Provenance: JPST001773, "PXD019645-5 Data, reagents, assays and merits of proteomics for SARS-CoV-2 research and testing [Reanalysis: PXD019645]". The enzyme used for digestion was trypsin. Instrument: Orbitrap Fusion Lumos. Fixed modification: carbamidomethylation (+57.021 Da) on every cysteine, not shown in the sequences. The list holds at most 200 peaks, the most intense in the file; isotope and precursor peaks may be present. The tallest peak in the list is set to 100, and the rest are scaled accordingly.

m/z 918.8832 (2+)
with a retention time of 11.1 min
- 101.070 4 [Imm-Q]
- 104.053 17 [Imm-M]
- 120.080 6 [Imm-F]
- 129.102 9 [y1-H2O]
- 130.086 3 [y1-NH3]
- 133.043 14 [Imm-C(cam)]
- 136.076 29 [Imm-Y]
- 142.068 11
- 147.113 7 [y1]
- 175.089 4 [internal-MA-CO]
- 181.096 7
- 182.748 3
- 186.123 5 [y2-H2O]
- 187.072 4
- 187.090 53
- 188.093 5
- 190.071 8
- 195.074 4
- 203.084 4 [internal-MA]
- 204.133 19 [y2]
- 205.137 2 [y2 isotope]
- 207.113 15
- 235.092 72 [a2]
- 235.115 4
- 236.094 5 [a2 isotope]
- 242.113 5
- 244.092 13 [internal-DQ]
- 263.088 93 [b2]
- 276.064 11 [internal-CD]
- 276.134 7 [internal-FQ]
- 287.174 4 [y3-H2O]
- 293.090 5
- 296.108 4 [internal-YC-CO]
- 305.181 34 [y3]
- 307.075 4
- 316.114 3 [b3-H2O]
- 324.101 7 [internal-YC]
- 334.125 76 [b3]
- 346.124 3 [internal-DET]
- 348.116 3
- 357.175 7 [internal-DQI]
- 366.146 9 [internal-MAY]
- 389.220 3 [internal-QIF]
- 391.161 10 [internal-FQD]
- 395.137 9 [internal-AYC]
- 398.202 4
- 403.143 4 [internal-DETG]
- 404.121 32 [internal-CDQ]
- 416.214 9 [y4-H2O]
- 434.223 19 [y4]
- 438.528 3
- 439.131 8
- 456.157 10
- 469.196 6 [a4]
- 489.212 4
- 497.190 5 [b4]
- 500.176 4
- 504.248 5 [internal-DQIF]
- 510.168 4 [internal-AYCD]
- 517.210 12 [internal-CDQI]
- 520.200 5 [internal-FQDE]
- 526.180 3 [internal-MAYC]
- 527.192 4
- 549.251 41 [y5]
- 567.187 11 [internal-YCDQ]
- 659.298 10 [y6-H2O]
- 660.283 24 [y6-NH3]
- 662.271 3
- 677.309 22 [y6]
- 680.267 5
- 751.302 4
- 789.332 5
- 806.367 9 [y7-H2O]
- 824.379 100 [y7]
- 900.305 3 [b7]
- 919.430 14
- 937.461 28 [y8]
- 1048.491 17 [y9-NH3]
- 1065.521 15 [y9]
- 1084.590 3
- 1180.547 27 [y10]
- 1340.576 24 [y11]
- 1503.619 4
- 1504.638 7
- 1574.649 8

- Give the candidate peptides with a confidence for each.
  MMAYCDQIFQDETGK
Confidence in the match: very strong
Other candidates: nothing close

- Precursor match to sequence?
  Compared with the calculated m/z (918.8837), the error amounts to -0.5 ppm.

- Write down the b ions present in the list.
  b2, b3, b4 and b7.

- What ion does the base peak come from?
  m/z 824.379 is y7: the last 7 residues (FQDETGK), charge 1+.

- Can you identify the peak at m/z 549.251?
  m/z 549.251 = y5; the last 5 residues (DETGK), charge 1+.